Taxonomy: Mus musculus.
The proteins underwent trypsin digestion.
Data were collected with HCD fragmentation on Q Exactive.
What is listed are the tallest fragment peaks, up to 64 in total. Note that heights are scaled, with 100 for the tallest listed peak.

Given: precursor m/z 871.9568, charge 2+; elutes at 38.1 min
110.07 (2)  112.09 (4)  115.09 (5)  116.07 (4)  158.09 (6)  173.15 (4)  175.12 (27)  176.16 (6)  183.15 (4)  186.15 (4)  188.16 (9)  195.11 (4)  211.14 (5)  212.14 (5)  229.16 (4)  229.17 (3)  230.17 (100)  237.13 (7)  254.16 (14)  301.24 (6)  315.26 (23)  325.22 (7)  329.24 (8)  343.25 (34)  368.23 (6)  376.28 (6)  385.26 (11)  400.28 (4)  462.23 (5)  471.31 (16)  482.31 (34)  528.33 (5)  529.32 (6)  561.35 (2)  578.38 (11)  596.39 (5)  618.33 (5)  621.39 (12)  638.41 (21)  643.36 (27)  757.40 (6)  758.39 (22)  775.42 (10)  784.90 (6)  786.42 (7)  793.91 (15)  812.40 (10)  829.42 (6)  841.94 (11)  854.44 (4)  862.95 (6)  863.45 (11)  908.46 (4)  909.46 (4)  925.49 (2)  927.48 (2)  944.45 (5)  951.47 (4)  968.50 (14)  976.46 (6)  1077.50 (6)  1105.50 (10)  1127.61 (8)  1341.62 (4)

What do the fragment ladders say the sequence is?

The precursor ion (m/z 871.9568, charge 2+) has a neutral mass of 1741.899 Da.

y series, read from the C-terminus, starting from water plus a proton (19.018):
y1 175.12: +156.10 = R
y3 385.26: +210.14 = a gap that could be L/I + P
y5 638.41: +253.15 = a gap that could be P + R
Difference between MH+ and the last y ion: 1104.50 = an unresolved gap

b ladder, starting at 1.007 for a proton, read from the N-terminus:
b1 343.25: +342.24 = L/I with the terminal +229.16
b2 471.31: +128.06 = Q
b3 528.33: +57.02 = G
b4 643.36: +115.03 = D
b5 758.39: +115.03 = D
b? 976.46: +218.07 = a gap that could be A + M(+15.99), or M + S
b? 1105.50: +129.04 = E

Result: [TMT6plex]-LQGDD[218.07]E[253.15][210.14]R, incomplete where a mass is shown. L stands for leucine or isoleucine, which have the same mass.

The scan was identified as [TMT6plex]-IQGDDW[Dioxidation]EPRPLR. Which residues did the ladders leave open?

218.07 = W[Dioxidation] (calculated 218.069)
253.15 = PR (calculated 253.154)
210.14 = PL (calculated 210.137)
The whole peptide comes to 1741.895 Da, against 1741.899 measured.

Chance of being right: 0.90
Fragment annotation: 230.17 = intact tag, 343.25 = b1, 175.12 = y1, 643.36 = b4, 315.26 = a1, 758.39 = b5, 638.41 = y5, 471.31 = b2, 254.16 = int(PR), 968.50 = y7-NH3, 621.39 = y5-NH3, 863.45 = prec-NH3^2, 385.26 = y3, 1105.50 = b7, 158.09 = y1-NH3, 368.23 = y3-NH3, 1077.50 = a7, 784.90 = b11^2, 976.46 = b6, 862.95 = prec-H2O^2, 211.14 = int(PL), 528.33 = b3, 183.15 = int(PL-CO), 112.09 = imm(R-NH3), 1341.62 = b9-NH3